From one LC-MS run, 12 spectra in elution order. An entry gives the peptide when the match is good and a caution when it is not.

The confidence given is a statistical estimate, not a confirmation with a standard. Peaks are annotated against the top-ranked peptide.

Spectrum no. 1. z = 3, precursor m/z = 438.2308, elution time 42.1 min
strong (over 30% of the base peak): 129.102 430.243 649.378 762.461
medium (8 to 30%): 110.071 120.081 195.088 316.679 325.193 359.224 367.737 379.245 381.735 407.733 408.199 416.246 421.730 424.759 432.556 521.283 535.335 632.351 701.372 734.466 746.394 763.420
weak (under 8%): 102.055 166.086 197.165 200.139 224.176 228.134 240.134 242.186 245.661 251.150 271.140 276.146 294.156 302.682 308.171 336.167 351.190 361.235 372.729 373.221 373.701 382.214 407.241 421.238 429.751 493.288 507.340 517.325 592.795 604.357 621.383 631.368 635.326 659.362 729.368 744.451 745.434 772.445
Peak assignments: 166.086 -> y1 +F | 592.795 -> y9++ | 242.186 -> b2 +KL | 224.176 -> b2-H2O | 432.556 -> p-NH3+++ | 102.055 -> immonium E | 120.081 -> immonium F
Likeliest peptide: KLDEEFEKKF, low

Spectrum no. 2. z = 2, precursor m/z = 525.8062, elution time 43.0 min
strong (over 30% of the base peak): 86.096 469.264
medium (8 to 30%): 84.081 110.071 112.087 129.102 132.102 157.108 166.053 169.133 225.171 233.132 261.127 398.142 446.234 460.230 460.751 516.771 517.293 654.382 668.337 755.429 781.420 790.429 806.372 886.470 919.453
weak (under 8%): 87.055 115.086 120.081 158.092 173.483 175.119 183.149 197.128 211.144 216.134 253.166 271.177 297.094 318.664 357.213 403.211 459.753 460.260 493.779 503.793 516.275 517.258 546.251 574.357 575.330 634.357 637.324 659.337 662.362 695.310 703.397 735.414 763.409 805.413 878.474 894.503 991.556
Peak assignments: no assignments
Likeliest peptide: unknown
Part of the spectrum fits: KIDPTVTMM(ox)/2 at m/z 526.26, with 166.053 -> y1 | 297.094 -> y2 | 357.213 -> b3 | 398.142 -> y3 | 654.382 -> b6 | 695.310 -> y6 | 755.429 -> b7 | 886.470 -> b8

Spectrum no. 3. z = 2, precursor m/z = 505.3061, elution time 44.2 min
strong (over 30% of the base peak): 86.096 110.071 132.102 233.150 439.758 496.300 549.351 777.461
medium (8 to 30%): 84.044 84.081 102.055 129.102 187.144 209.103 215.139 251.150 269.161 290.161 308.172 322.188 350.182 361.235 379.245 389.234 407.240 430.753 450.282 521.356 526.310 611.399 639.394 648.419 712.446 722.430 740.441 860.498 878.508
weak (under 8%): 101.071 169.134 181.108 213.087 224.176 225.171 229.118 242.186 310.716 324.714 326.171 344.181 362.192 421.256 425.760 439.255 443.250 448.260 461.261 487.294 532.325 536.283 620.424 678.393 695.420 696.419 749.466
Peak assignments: 132.102 -> y1 +L | 233.150 -> y2 +T | 362.192 -> y3 +E | 461.261 -> y4 +V | 242.186 -> b2 +KL | 379.245 -> b3 +H | 450.282 -> b4 +A | 549.351 -> b5 +V | 648.419 -> b6 +V | 324.714 -> b6++ | 777.461 -> b7 +E | 389.234 -> b7++ | 878.508 -> b8 +T | 439.758 -> b8++ | 215.139 -> y2-H2O | 344.181 -> y3-H2O | 443.250 -> y4-H2O | 224.176 -> b2-H2O | 361.235 -> b3-H2O | 532.325 -> b5-NH3 | 860.498 -> b8-H2O | 430.753 -> b8-H2O++ | 521.356 -> a5 | 620.424 -> a6 | 749.466 -> a7 | 496.300 -> p-H2O++ | 181.108 -> int HA-CO | 209.103 -> int HA | 229.118 -> int VE | 251.150 -> int LH | 308.172 -> int HAV | 322.188 -> int LHA | 407.240 -> int HAVV | 421.256 -> int LHAV | 84.044 -> immonium E-H2O | 84.081 -> immonium K-NH3 | 86.096 -> immonium L/I | 102.055 -> immonium E | 110.071 -> immonium H
Likeliest peptide: KLHAVVETL, high
Cleavages seen: 7 of 8
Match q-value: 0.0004
Stretches of unproven order: K1-L2

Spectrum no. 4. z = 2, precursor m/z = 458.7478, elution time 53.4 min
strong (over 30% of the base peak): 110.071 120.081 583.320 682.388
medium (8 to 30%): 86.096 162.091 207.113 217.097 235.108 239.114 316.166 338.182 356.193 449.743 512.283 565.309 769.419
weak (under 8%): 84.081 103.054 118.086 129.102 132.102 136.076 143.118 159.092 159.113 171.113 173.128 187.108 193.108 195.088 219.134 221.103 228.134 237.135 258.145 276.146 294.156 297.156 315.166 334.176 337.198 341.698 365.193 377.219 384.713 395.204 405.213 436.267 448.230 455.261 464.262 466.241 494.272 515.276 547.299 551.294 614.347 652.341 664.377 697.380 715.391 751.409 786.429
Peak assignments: 118.086 -> y1 +V | 219.134 -> y2 +T | 356.193 -> y3 +H | 455.261 -> y4 +V | 228.134 -> y4++ | 512.283 -> y5 +G | 583.320 -> y6 +A | 682.388 -> y7 +V | 341.698 -> y7++ | 769.419 -> y8 +S | 235.108 -> b2 +FS | 334.176 -> b3 +V | 405.213 -> b4 +A | 338.182 -> y3-H2O | 494.272 -> y5-H2O | 565.309 -> y6-H2O | 664.377 -> y7-H2O | 751.409 -> y8-H2O | 217.097 -> b2-H2O | 316.166 -> b3-H2O | 207.113 -> a2 | 377.219 -> a4 | 449.743 -> p-H2O++ | 143.118 -> int VA-CO | 159.113 -> int SV-CO | 171.113 -> int VA | 187.108 -> int SV | 221.103 -> int HT-H2O | 237.135 -> int VH | 239.114 -> int HT | 258.145 -> int SVA | 294.156 -> int GVH | 315.166 -> int SVAG | 365.193 -> int AGVH | 395.204 -> int GVHT | 110.071 -> immonium H | 120.081 -> immonium F
Likeliest peptide: FSVAGVHTV, high
Cleavages seen: 8 of 8
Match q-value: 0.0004
Stretches of unproven order: none

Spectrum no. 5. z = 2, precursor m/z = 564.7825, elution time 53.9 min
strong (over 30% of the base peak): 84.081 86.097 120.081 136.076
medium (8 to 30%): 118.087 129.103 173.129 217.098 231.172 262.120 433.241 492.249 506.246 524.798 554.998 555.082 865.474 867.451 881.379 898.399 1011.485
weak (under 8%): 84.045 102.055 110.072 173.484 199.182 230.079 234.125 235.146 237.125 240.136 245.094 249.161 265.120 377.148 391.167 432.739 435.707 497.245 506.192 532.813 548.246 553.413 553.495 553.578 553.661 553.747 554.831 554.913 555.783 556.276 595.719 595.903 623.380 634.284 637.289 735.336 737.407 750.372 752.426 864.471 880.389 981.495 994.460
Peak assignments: 118.087 -> y1 +V | 231.172 -> y2 +L | 623.380 -> y5 +KTY | 752.426 -> y6 +E | 867.451 -> y7 +D | 981.495 -> y8 +N | 262.120 -> b2 +FN | 377.148 -> b3 +D | 506.192 -> b4 +E | 634.284 -> b5 +K | 735.336 -> b6 +T | 898.399 -> b7 +Y | 1011.485 -> b8 +L | 506.246 -> b8++ | 245.094 -> b2-NH3 | 880.389 -> b7-H2O | 881.379 -> b7-NH3 | 994.460 -> b8-NH3 | 497.245 -> b8-H2O++ | 234.125 -> a2 | 555.783 -> p-H2O++ | 556.276 -> p-NH3++ | 230.079 -> int ND | 237.125 -> int TY-CO | 265.120 -> int TY | 84.045 -> immonium E-H2O | 84.081 -> immonium K-NH3 | 86.097 -> immonium L/I | 102.055 -> immonium E | 120.081 -> immonium F | 136.076 -> immonium Y
Likeliest peptide: FNDEKTYLV, high
Cleavages seen: 8 of 8
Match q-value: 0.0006
Stretches of unproven order: none

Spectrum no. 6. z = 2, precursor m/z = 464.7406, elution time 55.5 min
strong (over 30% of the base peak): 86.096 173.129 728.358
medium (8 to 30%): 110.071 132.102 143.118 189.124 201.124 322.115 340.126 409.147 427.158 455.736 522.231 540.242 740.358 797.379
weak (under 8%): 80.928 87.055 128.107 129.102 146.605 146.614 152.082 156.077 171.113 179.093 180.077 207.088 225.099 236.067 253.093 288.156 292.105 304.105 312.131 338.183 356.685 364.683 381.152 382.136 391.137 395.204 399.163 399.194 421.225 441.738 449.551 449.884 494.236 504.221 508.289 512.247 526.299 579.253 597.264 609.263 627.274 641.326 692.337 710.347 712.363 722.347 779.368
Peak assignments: 132.102 -> y1 +I | 189.124 -> y2 +G | 526.299 -> y5 +HSL | 641.326 -> y6 +D | 728.358 -> y7 +S | 364.683 -> y7++ | 421.225 -> y8++ +L | 201.124 -> b2 +SL | 288.156 -> b3 +S | 540.242 -> b5 +DH | 627.274 -> b6 +S | 740.358 -> b7 +L | 797.379 -> b8 +G | 399.194 -> b8++ | 171.113 -> y2-H2O | 508.289 -> y5-H2O | 710.347 -> y7-H2O | 522.231 -> b5-H2O | 609.263 -> b6-H2O | 722.347 -> b7-H2O | 779.368 -> b8-H2O | 173.129 -> a2 | 512.247 -> a5 | 712.363 -> a7 | 455.736 -> p-H2O++ | 207.088 -> int HS-H2O | 225.099 -> int HS | 253.093 -> int DH | 322.115 -> int SDH-H2O | 338.183 -> int HSL | 340.126 -> int SDH | 395.204 -> int HSLG | 427.158 -> int SDHS | 86.096 -> immonium L/I | 110.071 -> immonium H
Likeliest peptide: SLSDHSLGI, high
Cleavages seen: 8 of 8
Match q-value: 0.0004
Stretches of unproven order: none

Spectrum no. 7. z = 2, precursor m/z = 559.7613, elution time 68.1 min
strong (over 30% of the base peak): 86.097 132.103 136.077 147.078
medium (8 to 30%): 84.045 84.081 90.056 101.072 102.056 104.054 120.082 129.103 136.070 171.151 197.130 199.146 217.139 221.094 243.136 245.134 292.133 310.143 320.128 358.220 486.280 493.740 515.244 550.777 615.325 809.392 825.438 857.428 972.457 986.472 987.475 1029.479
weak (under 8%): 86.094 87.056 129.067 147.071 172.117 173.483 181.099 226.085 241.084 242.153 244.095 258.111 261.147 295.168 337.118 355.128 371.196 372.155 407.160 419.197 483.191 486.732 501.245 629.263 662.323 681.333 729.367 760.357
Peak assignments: 90.056 -> y1 +A | 147.078 -> y2 +G | 310.143 -> y3 +Y | 629.263 -> y6 +DGF | 199.146 -> b2 +VV | 662.323 -> b6 | 809.392 -> b7 +F | 972.457 -> b8 +Y | 1029.479 -> b9 +G | 129.067 -> y2-H2O | 292.133 -> y3-H2O | 171.151 -> a2 | 320.128 -> int DGF | 407.160 -> int YQD | 483.191 -> int DGFY | 84.045 -> immonium Q-NH3 | 101.072 -> immonium Q | 120.082 -> immonium F | 136.077 -> immonium Y
Likeliest peptide: VVYQDGFYGA, high
Cleavages seen: 6 of 9
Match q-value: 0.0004
Stretches of unproven order: Y3-Q4, D5-G6

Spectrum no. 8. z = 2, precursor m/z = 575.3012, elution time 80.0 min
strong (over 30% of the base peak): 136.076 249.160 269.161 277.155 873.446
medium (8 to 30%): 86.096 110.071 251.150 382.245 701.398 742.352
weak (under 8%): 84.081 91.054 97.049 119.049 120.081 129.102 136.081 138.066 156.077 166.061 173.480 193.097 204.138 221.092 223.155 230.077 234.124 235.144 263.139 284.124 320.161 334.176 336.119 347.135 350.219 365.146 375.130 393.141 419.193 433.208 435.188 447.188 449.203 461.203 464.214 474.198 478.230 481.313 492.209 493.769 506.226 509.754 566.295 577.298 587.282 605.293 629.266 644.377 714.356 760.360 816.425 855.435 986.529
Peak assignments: 269.161 -> y2 +HL | 382.245 -> y3 +I | 481.313 -> y4 +V | 644.377 -> y5 +Y | 701.398 -> y6 +G | 816.425 -> y7 +D | 873.446 -> y8 +G | 986.529 -> y9 +I | 493.769 -> y9++ | 277.155 -> b2 +YI | 334.176 -> b3 +G | 449.203 -> b4 +D | 506.226 -> b5 +G | 509.754 -> b9++ | 251.150 -> y2-H2O | 855.435 -> y8-H2O | 249.160 -> a2 | 478.230 -> a5 | 566.295 -> p-H2O++ | 193.097 -> int GY-CO | 221.092 -> int GY | 230.077 -> int GDG | 235.144 -> int YV-CO | 263.139 -> int YV | 320.161 -> int GYV | 336.119 -> int DGY | 350.219 -> int VIH | 393.141 -> int GDGY | 435.188 -> int DGYV | 86.096 -> immonium L/I | 110.071 -> immonium H | 136.076 -> immonium Y
Likeliest peptide: YIGDGYVIHL, high
Cleavages seen: 9 of 9
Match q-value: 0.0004
Stretches of unproven order: none

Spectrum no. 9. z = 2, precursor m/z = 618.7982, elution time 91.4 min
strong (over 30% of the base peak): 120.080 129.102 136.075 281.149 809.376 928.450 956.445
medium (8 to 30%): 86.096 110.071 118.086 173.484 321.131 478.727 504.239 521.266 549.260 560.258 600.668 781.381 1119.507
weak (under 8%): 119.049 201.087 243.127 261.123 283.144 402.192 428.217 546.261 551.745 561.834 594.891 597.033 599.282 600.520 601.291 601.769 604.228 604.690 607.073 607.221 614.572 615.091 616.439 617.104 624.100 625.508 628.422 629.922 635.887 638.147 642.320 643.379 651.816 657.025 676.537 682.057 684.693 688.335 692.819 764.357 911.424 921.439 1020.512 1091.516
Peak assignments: 118.086 -> y1 +V | 281.149 -> y2 +Y | 428.217 -> y3 +F | 688.335 -> y5 +PY | 402.192 -> b3 +RMN | 549.260 -> b4 +F | 809.376 -> b6 +PY | 956.445 -> b7 +F | 478.727 -> b7++ | 1119.507 -> b8 +Y | 560.258 -> b8++ | 551.745 -> b8-NH3++ | 521.266 -> a4 | 781.381 -> a6 | 928.450 -> a7 | 1091.516 -> a8 | 261.123 -> int PY | 120.080 -> immonium F | 136.075 -> immonium Y
Likeliest peptide: RMNFPYFYV, high
Cleavages seen: 5 of 8
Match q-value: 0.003
Stretches of unproven order: R1-N3, P5-Y6

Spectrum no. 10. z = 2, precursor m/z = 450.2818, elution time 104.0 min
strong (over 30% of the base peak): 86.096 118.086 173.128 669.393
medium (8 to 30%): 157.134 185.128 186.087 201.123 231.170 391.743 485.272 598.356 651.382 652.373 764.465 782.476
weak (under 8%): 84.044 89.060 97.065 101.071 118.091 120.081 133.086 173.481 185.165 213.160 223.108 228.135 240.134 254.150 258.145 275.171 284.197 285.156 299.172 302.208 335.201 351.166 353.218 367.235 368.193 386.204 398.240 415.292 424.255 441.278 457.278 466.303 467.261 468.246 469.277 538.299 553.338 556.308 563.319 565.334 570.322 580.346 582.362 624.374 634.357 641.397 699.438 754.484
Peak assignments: 118.086 -> y1 +V | 231.170 -> y2 +L | 302.208 -> y3 +A | 415.292 -> y4 +L | 699.438 -> y7 +GQV | 201.123 -> b2 +SL | 258.145 -> b3 +G | 386.204 -> b4 +Q | 485.272 -> b5 +V | 598.356 -> b6 +L | 669.393 -> b7 +A | 782.476 -> b8 +L | 213.160 -> y2-H2O | 284.197 -> y3-H2O | 240.134 -> b3-H2O | 368.193 -> b4-H2O | 467.261 -> b5-H2O | 468.246 -> b5-NH3 | 580.346 -> b6-H2O | 651.382 -> b7-H2O | 652.373 -> b7-NH3 | 764.465 -> b8-H2O | 173.128 -> a2 | 457.278 -> a5 | 641.397 -> a7 | 754.484 -> a8 | 441.278 -> p-H2O++ | 157.134 -> int LA-CO | 185.128 -> int LA | 186.087 -> int GQ | 228.135 -> int QV | 285.156 -> int GQV | 299.172 -> int LGQ | 398.240 -> int LGQV | 84.044 -> immonium Q-NH3 | 86.096 -> immonium L/I | 101.071 -> immonium Q
Likeliest peptide: SLGQVLALV, high
Cleavages seen: 7 of 8
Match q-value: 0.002
Stretches of unproven order: S1-L2

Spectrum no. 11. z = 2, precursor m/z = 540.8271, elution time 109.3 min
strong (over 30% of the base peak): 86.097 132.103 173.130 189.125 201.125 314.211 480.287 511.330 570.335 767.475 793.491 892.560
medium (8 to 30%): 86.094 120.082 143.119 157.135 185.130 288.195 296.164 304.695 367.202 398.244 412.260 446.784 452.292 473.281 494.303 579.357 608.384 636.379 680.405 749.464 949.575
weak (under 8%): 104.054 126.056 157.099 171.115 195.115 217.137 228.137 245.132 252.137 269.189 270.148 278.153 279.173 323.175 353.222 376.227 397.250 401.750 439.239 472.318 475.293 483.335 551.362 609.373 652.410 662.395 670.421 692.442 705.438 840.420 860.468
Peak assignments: 132.103 -> y1 +L | 279.173 -> y2 +F | 376.227 -> y3 +P | 473.281 -> y4 +P | 570.335 -> y5 +P | 185.130 -> b2 +AL | 412.260 -> b4 +IN | 511.330 -> b5 +V | 608.384 -> b6 +P | 705.438 -> b7 +P | 494.303 -> b5-NH3 | 157.135 -> a2 | 483.335 -> a5 | 439.239 -> int PPPF | 86.097 -> immonium L/I | 120.082 -> immonium F
Likeliest peptide: ALINVPPPFL, high
Cleavages seen: 7 of 9
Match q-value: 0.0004
Stretches of unproven order: A1-L2, I3-N4
Further peaks fit a co-eluting peptide: SLLPPTALVGL/2 at m/z 540.84, with 189.125 -> y2 | 201.125 -> b2 | 288.195 -> y3 | 314.211 -> b3 | 472.318 -> y5 | 670.421 -> y7 | 680.405 -> b7 | 767.475 -> y8 | 793.491 -> b8 | 892.560 -> b9

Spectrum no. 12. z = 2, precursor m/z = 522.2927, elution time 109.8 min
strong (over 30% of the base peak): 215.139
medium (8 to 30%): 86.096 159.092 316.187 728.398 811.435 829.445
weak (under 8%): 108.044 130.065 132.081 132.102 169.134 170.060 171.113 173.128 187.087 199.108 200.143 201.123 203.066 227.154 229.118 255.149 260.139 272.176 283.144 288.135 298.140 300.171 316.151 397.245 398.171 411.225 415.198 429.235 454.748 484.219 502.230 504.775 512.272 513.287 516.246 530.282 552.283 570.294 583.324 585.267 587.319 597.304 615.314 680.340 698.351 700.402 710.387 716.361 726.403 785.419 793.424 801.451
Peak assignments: 215.139 -> y2 +PV | 316.187 -> y3 +T | 300.171 -> b2 +WL | 415.198 -> b3 +D | 502.230 -> b4 +S | 615.314 -> b5 +L | 728.398 -> b6 +L | 829.445 -> b7 +T | 726.403 -> y7-H2O | 484.219 -> b4-H2O | 597.304 -> b5-H2O | 710.387 -> b6-H2O | 811.435 -> b7-H2O | 272.176 -> a2 | 587.319 -> a5 | 700.402 -> a6 | 801.451 -> a7 | 513.287 -> p-H2O++ | 171.113 -> int TP-CO | 173.128 -> int SL-CO | 199.108 -> int TP | 201.123 -> int SL | 203.066 -> int DS | 229.118 -> int LD | 298.140 -> int LDS-H2O | 316.151 -> int LDS | 429.235 -> int LDSL | 86.096 -> immonium L/I | 159.092 -> immonium W
Likeliest peptide: WLDSLLTPV, high
Cleavages seen: 6 of 8
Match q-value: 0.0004
Stretches of unproven order: W1-L2, P8-V9

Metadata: Sample: Homo sapiens. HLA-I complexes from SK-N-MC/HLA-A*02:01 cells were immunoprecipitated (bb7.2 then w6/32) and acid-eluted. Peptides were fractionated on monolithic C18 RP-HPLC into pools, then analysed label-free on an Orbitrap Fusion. The sample: run type: fraction series; strain: SK-N-MC expressing HLA-A*02:01; material: cells; health: Ewing sarcoma; treatment: interferon gamma; dose: 100 IU/mL; time: 24 h; extract: HLA class I peptides (bb7.2 immunoprecipitation); fraction: 8. Protease: none. The spectra come from Orbitrap Fusion, and fragmentation was by HCD.